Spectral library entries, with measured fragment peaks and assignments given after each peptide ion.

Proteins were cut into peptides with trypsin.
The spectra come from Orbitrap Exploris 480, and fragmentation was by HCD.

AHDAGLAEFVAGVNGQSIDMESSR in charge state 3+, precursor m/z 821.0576
120.081 | 999 <immonium F>; 129.103 | 366; 175.120 | 126 <y1>; 177.103 | 271; 205.099 | 309; 214.121 | 121 <VN internal>; 262.119 | 331; 349.187 | 138 <y3>; 381.194 | 236; 383.184 | 149 <b8++>
409.188 | 136; 456.718 | 175 <b9++>; 478.228 | 138 <y4>; 506.251 | 143 <b10++>; 506.757 | 162 <b10++ 13C>; 565.279 | 226 <b6>; 570.284 | 124 <b12++>; 609.267 | 339 <y5>; 636.315 | 214 <b7>; 724.301 | 568 <y6>
725.294 | 167; 765.356 | 738 <b8>; 794.428 | 147; 818.114 | 168; 818.783 | 129; 837.391 | 291 <y7>; 855.135 | 294; 860.811 | 147; 884.434 | 138 <a9>; 896.448 | 124
898.491 | 185; 898.837 | 190; 912.426 | 916 <b9>; 922.180 | 342; 924.416 | 739 <y8>; 945.861 | 283; 963.530 | 119; 969.534 | 244; 970.199 | 263; 993.213 | 120
1006.907 | 131; 1011.493 | 383 <b10>; 1012.221 | 213; 1012.546 | 713; 1052.500 | 182; 1055.583 | 190; 1056.102 | 346; 1074.572 | 130; 1082.538 | 203 <b11>; 1109.495 | 512 <y10>
1110.535 | 539; 1113.134 | 131; 1113.607 | 177; 1139.554 | 414 <b12>; 1156.596 | 158; 1206.530 | 165 <y11-NH3>; 1223.545 | 656 <y11>; 1226.673 | 218; 1238.616 | 153 <b13>; 1282.179 | 122
1290.692 | 214; 1347.755 | 161; 1379.627 | 178 <y13>; 1450.677 | 145 <y14>
Match confidence: 99%